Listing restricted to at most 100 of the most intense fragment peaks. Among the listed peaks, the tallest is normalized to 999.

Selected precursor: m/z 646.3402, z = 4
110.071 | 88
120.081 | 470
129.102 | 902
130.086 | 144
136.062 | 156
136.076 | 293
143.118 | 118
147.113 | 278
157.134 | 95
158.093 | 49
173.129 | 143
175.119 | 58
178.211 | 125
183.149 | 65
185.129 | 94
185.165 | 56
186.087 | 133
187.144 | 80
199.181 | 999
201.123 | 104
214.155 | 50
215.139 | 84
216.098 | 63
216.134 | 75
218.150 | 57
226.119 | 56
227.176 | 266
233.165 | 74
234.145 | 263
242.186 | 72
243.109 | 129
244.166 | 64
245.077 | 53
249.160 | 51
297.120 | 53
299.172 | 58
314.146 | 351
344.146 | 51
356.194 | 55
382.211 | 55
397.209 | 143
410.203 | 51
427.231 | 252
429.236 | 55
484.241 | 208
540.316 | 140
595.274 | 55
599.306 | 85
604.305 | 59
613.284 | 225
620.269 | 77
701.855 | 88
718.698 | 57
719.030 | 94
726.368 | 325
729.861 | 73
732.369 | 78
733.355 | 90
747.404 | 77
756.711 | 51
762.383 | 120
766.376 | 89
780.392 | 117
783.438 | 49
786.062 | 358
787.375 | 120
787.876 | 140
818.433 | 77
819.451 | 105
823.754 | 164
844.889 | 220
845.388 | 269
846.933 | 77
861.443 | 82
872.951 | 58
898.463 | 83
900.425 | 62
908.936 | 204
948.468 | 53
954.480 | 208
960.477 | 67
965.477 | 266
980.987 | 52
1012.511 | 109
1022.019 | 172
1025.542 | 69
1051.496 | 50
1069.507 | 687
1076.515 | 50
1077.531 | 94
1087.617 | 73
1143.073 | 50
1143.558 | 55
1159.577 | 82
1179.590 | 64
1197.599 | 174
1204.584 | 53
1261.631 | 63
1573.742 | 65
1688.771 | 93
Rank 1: IIANQILKN(+0.98)DNFKDEVIESYSK, 95%
Formula: C115H184N28O39 | Precursor error: +1.6 ppm | Bond coverage: 18 of 21
Matched peaks: 120.081 [imm F], 129.102 [y1-H2O], 130.086 [y1-NH3], 136.076 [imm Y], 147.113 [y1], 157.134 [IA-CO internal], 158.093 [AN-CO internal], 185.129 [IA internal], 186.087 [AN internal], 199.181 [a2], 216.134 [y2-H2O], 227.176 [b2], 234.145 [y2], 242.186 [LK internal], 243.109 [NQ internal], 245.077 [DE internal], 299.172 [IAN internal], 314.146 [ANQ internal], 344.146 [DEV internal], 356.194 [NQI internal], 397.209 [y3], 427.231 [IANQ internal], 429.236 [VIES internal], 484.241 [y4], 540.316 [b5], 595.274 [y5-H2O], 599.306 [y10++], 613.284 [y5], 726.368 [y6], 729.861 [y12++], 762.383 [y19+++], 786.062 [y20+++], 787.375 [y13++], 787.876 [y13++ isotope], 823.754 [y21+++], 844.889 [y14++], 845.388 [y14++ isotope], 861.443 [precursor+++], 900.425 [y15-NH3++], 908.936 [y15++], 954.480 [y8], 965.477 [y16++], 1022.019 [y17++], 1051.496 [y9-H2O], 1069.507 [y9], 1077.531 [y18-NH3++], 1143.073 [y19++], 1143.558 [y19++ isotope], 1179.590 [y10-H2O], 1197.599 [y10], 1573.742 [y13], 1688.771 [y14]

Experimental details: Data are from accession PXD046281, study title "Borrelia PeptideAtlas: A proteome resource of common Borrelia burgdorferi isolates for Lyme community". The sample was sourced from Borreliella burgdorferi. The sample: run type: fraction series; strain: B31-5A4; extract: total proteome, high pH reversed-phase fractionation; fraction: fraction 2.